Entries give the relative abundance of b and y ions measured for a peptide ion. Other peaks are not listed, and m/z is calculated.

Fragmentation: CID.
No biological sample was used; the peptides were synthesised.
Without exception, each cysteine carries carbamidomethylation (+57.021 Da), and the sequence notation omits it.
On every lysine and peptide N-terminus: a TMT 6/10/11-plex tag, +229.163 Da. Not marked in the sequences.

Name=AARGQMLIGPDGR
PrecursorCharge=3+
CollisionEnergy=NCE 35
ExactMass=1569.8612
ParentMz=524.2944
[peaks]
232.140   210 y2;
422.737   20 b6^2+;
444.220   20 y4;
479.279   40 b7^2+;
493.758   20 y9^2+;
501.242   60 y5;
535.821   70 b8^2+;
564.331   40 b9^2+;
614.326   20 y6;
670.371   1000 b11^2+;
698.882   30 b12^2+
$$$$

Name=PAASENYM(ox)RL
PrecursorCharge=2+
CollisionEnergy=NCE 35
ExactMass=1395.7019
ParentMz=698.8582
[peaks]
469.297   500 b3;
633.311   1000 b9^2+;
685.372   1000 b5;
712.345   500 y5;
799.415   500 b6;
962.478   500 b7
$$$$

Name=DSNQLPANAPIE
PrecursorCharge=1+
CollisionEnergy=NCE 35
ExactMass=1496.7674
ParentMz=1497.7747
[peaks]
546.272   80 b3;
674.331   400 b4;
711.367   100 y7;
787.415   930 b5;
824.451   20 y8;
884.468   50 b6;
955.505   140 b7;
1069.548   490 b8;
1140.585   1000 b9;
1153.585   20 y11;
1237.637   40 b10;
1350.721   290 b11
$$$$

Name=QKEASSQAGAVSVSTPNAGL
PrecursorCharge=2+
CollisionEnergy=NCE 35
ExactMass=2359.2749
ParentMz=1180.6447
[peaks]
358.229   35 b1;
374.203   12 y4;
471.256   663 y5;
572.304   198 y6;
659.336   105 y7;
708.896   663 b10^2+;
715.487   58 b2;
758.404   954 y8;
801.946   314 b12^2+;
844.529   105 b3;
845.436   174 y9;
851.480   221 b13^2+;
894.996   384 b14^2+;
915.566   116 b4;
944.505   116 y10;
945.520   360 b15^2+;
994.047   35 b16^2+;
1002.034   12 y19^2+;
1002.598   140 b5;
1015.542   35 y11;
1051.068   488 b17^2+;
1072.563   267 y12;
1086.587   1000 b18^2+;
1089.630   163 b6;
1115.097   535 b19^2+;
1143.600   70 y13;
1217.689   186 b7;
1271.659   12 y14;
1288.726   395 b8;
1345.748   128 b9;
1416.785   326 b10;
1445.723   23 y16;
1515.853   988 b11;
1516.760   535 y17;
1602.885   233 b12;
1701.954   477 b13;
1788.986   151 b14;
1890.033   523 b15
$$$$